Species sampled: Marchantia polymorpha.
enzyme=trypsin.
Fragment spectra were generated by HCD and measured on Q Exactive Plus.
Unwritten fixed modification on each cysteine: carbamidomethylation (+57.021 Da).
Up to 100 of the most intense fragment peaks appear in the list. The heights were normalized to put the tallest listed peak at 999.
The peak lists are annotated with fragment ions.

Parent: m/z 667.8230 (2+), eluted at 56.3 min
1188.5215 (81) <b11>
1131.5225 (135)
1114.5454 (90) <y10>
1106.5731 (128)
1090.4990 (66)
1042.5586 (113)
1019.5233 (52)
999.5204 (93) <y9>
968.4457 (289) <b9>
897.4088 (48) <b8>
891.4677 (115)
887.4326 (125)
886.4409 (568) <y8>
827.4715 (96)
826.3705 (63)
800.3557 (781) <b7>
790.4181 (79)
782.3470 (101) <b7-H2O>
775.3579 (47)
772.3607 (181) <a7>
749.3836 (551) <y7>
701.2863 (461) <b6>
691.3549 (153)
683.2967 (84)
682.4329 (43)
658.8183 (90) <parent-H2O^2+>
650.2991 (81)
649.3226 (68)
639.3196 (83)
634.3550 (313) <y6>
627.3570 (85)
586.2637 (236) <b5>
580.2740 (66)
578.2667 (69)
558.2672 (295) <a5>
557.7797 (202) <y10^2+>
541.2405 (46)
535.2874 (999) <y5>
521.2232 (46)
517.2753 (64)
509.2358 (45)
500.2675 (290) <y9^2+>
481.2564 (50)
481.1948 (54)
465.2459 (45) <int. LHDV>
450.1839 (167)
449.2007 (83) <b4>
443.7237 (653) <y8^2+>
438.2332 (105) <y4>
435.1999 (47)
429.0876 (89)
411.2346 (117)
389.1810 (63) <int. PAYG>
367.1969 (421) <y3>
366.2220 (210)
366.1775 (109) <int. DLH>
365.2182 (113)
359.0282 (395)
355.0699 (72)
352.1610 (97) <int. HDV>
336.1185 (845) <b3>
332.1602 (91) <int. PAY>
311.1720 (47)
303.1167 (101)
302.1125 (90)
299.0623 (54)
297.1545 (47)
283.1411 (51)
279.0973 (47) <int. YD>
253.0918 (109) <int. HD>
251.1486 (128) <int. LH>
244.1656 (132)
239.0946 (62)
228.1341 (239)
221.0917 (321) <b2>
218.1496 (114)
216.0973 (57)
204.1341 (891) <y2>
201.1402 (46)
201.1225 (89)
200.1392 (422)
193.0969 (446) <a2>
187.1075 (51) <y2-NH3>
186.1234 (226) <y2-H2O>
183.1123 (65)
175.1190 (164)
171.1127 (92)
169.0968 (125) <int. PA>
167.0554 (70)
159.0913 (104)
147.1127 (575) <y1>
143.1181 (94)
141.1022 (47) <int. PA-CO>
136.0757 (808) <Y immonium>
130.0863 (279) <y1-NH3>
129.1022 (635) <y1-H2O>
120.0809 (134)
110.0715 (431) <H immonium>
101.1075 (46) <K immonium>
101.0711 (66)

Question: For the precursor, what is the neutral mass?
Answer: 1333.631 Da, i.e. (m/z − 1.00728) × 2.

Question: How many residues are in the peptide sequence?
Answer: A total of 12 residues.

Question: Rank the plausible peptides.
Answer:
1. GYDLHDVPAYGK, 99%
Apparently also in the isolation window: NLSQTVLNAM(+15.99)AR (2+, m/z 667.35): y1 175.1190, b2 228.1341, y5 578.2667, y6 691.3549, y7 790.4181, y8 891.4677, y9 1019.5233